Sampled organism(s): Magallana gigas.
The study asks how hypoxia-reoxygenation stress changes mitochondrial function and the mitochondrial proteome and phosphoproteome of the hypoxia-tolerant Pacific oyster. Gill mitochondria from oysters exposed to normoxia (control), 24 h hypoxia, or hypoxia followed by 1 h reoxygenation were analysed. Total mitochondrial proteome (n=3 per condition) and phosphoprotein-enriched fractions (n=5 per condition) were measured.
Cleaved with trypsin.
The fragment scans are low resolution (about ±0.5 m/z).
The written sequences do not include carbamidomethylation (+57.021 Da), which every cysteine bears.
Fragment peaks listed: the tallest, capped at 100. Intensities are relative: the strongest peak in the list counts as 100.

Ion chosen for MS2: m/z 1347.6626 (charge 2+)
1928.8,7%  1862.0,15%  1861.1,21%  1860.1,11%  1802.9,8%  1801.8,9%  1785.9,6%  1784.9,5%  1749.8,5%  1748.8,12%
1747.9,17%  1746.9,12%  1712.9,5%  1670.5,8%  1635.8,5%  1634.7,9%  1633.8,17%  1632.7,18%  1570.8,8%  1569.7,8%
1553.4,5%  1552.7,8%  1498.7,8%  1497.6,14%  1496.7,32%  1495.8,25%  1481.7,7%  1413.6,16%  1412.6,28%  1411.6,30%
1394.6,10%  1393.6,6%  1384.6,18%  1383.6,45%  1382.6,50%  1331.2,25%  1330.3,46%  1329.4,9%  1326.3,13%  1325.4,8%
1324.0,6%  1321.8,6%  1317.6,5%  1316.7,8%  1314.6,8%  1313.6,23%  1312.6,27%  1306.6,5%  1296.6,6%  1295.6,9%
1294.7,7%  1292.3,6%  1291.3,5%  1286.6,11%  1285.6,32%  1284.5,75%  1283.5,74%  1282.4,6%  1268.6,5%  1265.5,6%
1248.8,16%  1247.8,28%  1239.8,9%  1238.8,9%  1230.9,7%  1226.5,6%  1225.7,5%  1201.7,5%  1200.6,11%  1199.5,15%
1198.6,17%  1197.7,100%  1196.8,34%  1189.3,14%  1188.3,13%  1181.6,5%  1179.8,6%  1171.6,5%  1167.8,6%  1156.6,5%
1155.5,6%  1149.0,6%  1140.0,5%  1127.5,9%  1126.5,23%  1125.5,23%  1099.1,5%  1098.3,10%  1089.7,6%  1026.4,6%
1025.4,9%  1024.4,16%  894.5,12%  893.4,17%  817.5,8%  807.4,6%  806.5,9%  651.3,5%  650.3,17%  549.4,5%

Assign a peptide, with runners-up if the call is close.
* LSTPTYGDLNHLVSATMSGVTTCLR [secure, 99%]

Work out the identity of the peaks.
mz,ion
549.4,y4+
650.3,y5+
651.3,y5+ isotope
806.5,y7+
893.4,y8+
894.5,y8+ isotope
1024.4,y9+
1025.4,y9+ isotope
1098.3,y20++
1125.5,y10+
1171.6,a11+
1181.6,b11-H2O+
1196.8,y22++
1199.5,b11+
1200.6,b11+ isotope
1247.8,y23++
1265.5,y12-H2O+
1283.5,y12+
1291.3,y24++
1294.7,b12-H2O+
1295.6,b12-NH3+
1296.6,b12-NH3+ isotope
1312.6,b12+
1313.6,b12+ isotope
1382.6,y13+
1383.6,y13+ isotope
1393.6,b13-H2O+
1394.6,b13-NH3+
1411.6,b13+
1412.6,b13+ isotope
1481.7,b14-NH3+
1495.8,y14+
1552.7,b15-NH3+
1569.7,b15+
1570.8,b15+ isotope
1632.7,y15+
1633.8,y15+ isotope
1746.9,y16+
1784.9,b17-NH3+
1785.9,b17-NH3+ isotope
1801.8,b17+
1802.9,b17+ isotope
1928.8,b19-NH3+